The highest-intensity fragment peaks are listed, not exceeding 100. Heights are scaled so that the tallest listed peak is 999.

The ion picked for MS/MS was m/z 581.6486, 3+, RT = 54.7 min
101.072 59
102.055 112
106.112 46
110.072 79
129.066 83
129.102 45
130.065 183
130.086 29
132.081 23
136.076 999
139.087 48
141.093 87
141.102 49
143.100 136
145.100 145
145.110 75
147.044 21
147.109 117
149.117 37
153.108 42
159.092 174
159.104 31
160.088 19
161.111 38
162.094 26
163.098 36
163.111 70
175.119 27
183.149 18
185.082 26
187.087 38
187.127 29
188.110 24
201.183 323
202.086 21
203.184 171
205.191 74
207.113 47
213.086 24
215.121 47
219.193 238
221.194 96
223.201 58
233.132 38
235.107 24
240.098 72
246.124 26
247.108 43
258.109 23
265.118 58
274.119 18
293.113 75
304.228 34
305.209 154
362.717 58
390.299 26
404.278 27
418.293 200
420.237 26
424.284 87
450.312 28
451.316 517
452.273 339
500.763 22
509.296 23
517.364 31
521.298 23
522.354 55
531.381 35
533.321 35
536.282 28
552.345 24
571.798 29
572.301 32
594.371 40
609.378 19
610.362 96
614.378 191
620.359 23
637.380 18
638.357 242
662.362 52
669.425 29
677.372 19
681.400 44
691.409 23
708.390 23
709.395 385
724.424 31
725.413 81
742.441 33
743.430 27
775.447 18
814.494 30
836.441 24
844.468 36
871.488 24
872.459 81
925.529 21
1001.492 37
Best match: [iTRAQ8plex]-FWAYEQYK[iTRAQ8plex]
ID confidence: 0.99
Formula: C71[13C]14H119N17[15N]2O20
Calculated mass: 1741.9289 Da
Cleavages seen: 7 of 7
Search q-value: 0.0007
Species: Homo sapiens
Order not shown by the fragments: none
Fragment matches: 136.076 imm Y; 451.316 y1; 709.395 b3; 452.273 b1; 638.357 b2; 614.378 y2; 159.092 imm W; 305.209 cleaved tag; 102.055 imm E; 610.362 a2; 424.284 a1; 725.413 y3-NH3; 872.459 b4; 293.113 internal-YE; 240.098 internal-EQ-H2O; 101.072 imm Q; 265.118 internal-YE-CO; 207.113 internal-AY-CO; 681.400 a3; 1001.492 b5; 844.468 a4; 742.441 y3; 724.424 y3-H2O; 871.488 y4; 235.107 internal-AY; 258.109 internal-EQ

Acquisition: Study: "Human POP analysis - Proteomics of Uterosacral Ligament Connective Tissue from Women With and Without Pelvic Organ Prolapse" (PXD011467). Biological source: Homo sapiens. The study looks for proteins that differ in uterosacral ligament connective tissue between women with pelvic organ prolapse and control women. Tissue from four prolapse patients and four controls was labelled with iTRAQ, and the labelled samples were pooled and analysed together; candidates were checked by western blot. Experimental condition: material: uterosacral ligament connective tissue. The sample was digested using trypsin. Spectra from Q Exactive.